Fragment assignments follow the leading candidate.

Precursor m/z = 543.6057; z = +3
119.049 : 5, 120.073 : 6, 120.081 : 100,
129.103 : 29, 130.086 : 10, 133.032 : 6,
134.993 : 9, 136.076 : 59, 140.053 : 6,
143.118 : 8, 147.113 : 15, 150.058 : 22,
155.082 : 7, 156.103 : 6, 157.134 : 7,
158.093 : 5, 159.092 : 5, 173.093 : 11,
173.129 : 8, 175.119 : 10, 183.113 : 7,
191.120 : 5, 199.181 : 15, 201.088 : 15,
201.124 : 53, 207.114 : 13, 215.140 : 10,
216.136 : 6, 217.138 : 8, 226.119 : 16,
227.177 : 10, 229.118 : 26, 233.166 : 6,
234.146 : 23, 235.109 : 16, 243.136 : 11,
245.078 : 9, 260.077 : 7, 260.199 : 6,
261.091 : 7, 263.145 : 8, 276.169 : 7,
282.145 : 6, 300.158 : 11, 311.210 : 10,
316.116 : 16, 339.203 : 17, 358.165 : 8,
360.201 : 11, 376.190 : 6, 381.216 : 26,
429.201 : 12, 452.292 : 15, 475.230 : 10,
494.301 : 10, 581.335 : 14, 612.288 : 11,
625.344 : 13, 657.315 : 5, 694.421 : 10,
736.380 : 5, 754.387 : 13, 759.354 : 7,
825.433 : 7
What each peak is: 120.081 F immonium | 129.103 y(1)-H2O | 130.086 y(1)-NH3 | 147.113 y(1) | 201.124 a(2) | 216.136 y(2)-H2O | 229.118 b(2) | 234.146 y(2) | 300.158 internal ALD | 316.116 internal DEA | 358.165 b(3) | 376.190 internal LDF | 381.216 y(3) | 429.201 b(4) | 494.301 y(4) | 625.344 y(5) | 657.315 b(6) | 736.380 y(6)-H2O | 754.387 y(6) | 825.433 y(7)
Sequence: LDEALDFAEMLFSK
Conf.: 0.99
Mods: none | Precursor mass error: +9.1 ppm | Cleavages seen: 11 of 13 | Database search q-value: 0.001 | Precursor neutral mass: 1627.795 Da | Residues whose order the peaks leave open: L1-D2, L5-D6

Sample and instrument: Species listed for the study: Candidatus Kuenenia stuttgartensis and Candidatus Brocadia sapporoensis. Experimental condition: material: enrichment culture biomass. Protease used: trypsin. Instrument: Q Exactive, HCD.